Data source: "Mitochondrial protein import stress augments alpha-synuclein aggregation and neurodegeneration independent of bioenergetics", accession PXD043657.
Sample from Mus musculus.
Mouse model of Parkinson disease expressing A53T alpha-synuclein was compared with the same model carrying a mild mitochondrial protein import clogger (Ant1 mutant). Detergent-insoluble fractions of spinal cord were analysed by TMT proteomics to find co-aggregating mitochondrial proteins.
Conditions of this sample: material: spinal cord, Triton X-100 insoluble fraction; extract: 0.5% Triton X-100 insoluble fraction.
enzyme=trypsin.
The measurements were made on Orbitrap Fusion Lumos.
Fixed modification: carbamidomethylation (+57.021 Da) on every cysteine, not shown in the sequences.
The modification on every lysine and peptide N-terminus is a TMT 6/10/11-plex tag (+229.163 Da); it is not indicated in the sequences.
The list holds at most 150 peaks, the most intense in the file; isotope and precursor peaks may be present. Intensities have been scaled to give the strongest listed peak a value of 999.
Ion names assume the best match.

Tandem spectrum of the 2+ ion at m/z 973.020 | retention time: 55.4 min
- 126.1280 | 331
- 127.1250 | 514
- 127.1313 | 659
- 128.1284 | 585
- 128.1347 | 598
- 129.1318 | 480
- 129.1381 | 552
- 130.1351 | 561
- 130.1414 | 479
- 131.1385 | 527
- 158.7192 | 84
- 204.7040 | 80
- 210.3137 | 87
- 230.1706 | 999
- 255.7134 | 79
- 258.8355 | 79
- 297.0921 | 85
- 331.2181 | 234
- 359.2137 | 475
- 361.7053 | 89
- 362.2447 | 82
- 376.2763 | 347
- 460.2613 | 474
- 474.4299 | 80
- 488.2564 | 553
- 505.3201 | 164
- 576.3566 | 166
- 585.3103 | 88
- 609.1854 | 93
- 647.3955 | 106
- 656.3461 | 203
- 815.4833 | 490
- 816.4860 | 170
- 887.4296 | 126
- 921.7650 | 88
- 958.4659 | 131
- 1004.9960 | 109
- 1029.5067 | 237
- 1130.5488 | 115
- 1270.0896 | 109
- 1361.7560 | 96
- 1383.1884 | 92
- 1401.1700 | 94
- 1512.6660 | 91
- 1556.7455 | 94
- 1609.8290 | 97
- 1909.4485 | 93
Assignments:
y1: 376.28
y2: 505.32
y3: 576.36
y4: 647.40
y6: 815.48
b1: 359.21
b2: 488.26
b3: 585.31
b4: 656.35
b7: 887.43
b8: 958.47
b9: 1029.51
b10: 1130.55
a1: 331.22
a2: 460.26
intact tag: 230.17
tag reporter: 126.13
tag reporter: 127.13
tag reporter: 127.13
tag reporter: 128.13
tag reporter: 128.13
tag reporter: 129.13
tag reporter: 129.14
tag reporter: 130.14
tag reporter: 130.14
tag reporter: 131.14
y6 M+1: 816.49
Top candidate: EEPASGSAATPAAAEK
Reliability: high, 99%
Formula: C77[13C]8H139N19[15N]2O30; Calculated mass: 1944.0206 Da; Share of listed intensity explained: 85%; Bond coverage: 12 of 15; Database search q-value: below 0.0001; Protein: Myristoylated alanine-rich C-kinase substrate (Marcks, P26645); Protein positions: 70-85; Taxon: Mus musculus; Observed mass: 1944.025 Da; Stretches of unproven order: S5-S7, P11-A12